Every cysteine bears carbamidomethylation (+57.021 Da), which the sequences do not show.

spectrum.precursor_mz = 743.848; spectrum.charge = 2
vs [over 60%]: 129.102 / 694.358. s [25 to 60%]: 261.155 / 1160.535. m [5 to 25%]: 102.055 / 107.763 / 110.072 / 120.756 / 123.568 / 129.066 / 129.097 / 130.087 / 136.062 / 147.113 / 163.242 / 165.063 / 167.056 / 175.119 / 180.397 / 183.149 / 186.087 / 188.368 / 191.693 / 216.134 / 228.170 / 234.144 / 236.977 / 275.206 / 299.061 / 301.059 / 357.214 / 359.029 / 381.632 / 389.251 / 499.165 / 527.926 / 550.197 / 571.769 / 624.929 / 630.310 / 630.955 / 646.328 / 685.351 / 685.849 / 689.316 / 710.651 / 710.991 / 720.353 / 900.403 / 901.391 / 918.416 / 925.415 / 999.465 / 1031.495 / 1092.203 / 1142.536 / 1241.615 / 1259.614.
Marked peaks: none made
Candidate sequences: not identified
Precursor neutral mass: 1485.681 Da

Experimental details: Species sampled: Homo sapiens. Sample details: material: cultured cells (cell line). Acquisition instrument: Q Exactive HF.